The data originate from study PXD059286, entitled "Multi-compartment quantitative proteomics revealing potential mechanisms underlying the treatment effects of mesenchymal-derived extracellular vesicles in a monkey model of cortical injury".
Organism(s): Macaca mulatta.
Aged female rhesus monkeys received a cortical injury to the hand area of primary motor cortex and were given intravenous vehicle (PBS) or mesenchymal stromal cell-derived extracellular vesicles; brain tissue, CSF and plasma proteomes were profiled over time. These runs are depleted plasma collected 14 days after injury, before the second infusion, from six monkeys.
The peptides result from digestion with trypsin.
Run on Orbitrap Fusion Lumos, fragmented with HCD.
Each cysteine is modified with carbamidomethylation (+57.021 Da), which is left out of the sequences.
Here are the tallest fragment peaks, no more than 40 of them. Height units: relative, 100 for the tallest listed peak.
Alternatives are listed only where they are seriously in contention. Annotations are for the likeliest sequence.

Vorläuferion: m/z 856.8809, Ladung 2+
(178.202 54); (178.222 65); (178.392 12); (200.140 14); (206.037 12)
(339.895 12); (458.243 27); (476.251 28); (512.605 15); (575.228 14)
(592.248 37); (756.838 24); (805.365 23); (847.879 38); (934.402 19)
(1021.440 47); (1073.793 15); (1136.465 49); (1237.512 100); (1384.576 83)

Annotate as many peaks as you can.
592.25 y4
805.37 y6 +NV
934.40 y7 +E
1021.44 y8 +S
1136.47 y9 +D
1237.51 y10 +T
1384.58 y11 +F
756.84 y12(2+) +K
476.25 b4
575.23 y4-NH3
458.24 b4-H2O
847.88 precursor-H2O(2+)
200.14 int AK

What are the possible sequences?
* EAKFTDSENVCQER	firm, 99%

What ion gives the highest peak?
The peak at m/z 1237.512 comes from y10, that is, the last 10 residues (TDSENVCQER), charge 1+.

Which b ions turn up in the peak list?
b4.

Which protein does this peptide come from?
Afamin (AFM, A0A5F7ZHW4), residues 330 to 343; the same sequence is also encoded elsewhere (other genes: 1).

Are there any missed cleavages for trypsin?
Missed cleavage count: 1; located after K3.